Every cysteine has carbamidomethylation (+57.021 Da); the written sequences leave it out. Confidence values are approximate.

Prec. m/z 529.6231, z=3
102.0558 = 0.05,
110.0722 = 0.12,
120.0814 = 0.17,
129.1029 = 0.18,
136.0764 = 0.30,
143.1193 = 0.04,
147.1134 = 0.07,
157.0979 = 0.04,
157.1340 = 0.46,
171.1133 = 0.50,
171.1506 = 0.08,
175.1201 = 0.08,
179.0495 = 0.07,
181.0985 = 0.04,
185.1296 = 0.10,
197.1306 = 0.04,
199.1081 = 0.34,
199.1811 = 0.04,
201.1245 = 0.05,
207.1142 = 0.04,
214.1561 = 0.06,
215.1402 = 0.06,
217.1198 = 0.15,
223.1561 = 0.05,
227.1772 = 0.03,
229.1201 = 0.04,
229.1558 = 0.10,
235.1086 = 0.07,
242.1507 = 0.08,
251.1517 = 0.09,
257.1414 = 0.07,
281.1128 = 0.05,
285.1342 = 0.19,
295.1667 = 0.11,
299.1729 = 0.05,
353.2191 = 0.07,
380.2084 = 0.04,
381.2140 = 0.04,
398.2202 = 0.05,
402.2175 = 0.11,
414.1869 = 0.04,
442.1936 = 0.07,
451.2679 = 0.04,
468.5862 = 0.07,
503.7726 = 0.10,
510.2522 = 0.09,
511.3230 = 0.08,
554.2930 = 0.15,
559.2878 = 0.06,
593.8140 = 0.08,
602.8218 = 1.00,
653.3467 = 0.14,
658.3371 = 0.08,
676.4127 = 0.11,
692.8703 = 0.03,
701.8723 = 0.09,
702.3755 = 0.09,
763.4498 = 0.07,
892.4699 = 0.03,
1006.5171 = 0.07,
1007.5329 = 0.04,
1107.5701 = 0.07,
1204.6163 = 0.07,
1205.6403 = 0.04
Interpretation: ALPTPTNESPKIYR - almost certain, 99%
Modified residues: none; Molecular formula: C71H115N19O22; Precursor mass error: +0.7 ppm; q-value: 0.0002; Observed mass: 1585.847 Da
Interpreted peaks:
- 175.1201: y1 +R
- 451.2679: y3 +IY
- 676.4127: y5 +PK
- 763.4498: y6 +S
- 1006.5171: y8 +NE
- 503.7726: y8++
- 1107.5701: y9 +T
- 554.2930: y9++
- 1204.6163: y10 +P
- 602.8218: y10++
- 653.3467: y11++ +T
- 701.8723: y12++ +P
- 185.1296: b2 +AL
- 593.8140: y10-H2O++
- 692.8703: y12-H2O++
- 157.1340: a2
- 171.1133: PT-CO internal
- 181.0985: PT-H2O internal
- 199.1081: PT internal
- 442.1936: PTNE internal
- 102.0558: immonium E
- 136.0764: immonium Y
- 702.3755: y12++ isotope

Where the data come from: Source species: Marchantia polymorpha. Digested with trypsin. Spectra from Q Exactive, fragmentation method HCD.